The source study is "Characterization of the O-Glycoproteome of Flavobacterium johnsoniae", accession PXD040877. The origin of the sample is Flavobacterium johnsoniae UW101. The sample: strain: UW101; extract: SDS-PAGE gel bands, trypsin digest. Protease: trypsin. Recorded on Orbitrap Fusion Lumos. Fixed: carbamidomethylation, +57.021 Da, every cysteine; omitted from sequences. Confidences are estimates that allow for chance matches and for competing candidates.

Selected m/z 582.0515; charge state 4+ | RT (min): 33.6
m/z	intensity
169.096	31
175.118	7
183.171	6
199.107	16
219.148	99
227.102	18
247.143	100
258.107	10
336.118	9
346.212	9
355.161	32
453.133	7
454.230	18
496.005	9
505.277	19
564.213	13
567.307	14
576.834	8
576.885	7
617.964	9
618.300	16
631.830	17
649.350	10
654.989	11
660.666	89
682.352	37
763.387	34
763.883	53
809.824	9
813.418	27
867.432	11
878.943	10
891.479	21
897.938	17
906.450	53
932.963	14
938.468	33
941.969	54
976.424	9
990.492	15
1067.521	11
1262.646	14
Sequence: VFVPAGEVYTEEIKNSQMRK, 0.99
Monoisotopic mass: 2324.1835 Da
Intensity explained: 76%
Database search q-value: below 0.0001
From protein: Dihydrolipoamide acetyltransferase component of pyruvate dehydrogenase complex (Fjoh_1552, A5FJN7)
Location: 313-332
Protein's organism: Flavobacterium johnsoniae
Neutral mass: 2324.177 Da
Fragment ions:
| m/z | ion |
|---|---|
| 169.10 | int. PA |
| 219.15 | a2 |
| 247.14 | b2 |
| 258.11 | int. AGE |
| 346.21 | b3 |
| 355.16 | int. PAGE |
| 454.23 | int. PAGEV |
| 567.31 | y9²⁺ |
| 631.83 | y10²⁺ |
| 649.35 | y5 |
| 660.67 | y17³⁺ |
| 682.35 | y11²⁺ |
| 763.39 | y6 |
| 763.88 | y12²⁺ |
| 813.42 | y13²⁺ |
| 891.48 | y7 |
| 897.94 | y15-NH3²⁺ |
| 906.45 | y15²⁺ |
| 932.96 | y16-H2O²⁺ |
| 941.97 | y16²⁺ |
| 990.49 | y17²⁺ |
| 1262.65 | y10 |